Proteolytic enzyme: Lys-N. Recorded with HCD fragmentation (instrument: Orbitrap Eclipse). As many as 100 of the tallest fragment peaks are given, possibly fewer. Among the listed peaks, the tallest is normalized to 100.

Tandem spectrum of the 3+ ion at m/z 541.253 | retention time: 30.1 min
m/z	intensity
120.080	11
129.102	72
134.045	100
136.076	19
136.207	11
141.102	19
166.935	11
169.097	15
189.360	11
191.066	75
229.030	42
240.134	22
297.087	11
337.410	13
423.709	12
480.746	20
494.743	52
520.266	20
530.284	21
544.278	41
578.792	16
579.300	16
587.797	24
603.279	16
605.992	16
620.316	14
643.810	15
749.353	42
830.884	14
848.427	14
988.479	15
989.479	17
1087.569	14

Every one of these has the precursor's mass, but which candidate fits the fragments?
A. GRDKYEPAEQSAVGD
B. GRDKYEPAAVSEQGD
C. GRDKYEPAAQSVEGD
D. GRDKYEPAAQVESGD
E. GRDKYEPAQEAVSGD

Candidate B: GRDKYEPAAVSEQGD. In terms of matched b and y ions, the counts are 5 for A, 10 for B, 7 for C, 7 for D and 5 for E.

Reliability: 0.99
Fragment matches: 134.045 = y1, 136.076 = Imm-Y, 141.102 = internal PA-28, 169.097 = internal PA, 191.066 = y2, 240.134 = internal PAA, 423.709 = b7^2, 494.743 = b9^2, 544.278 = b10^2, 578.792 = b11-18^2, 587.797 = b11^2, 603.279 = b5-17, 620.316 = b5, 643.810 = b12-17^2, 749.353 = b6, 988.479 = b9, 989.479 = b9+i, 1087.569 = b10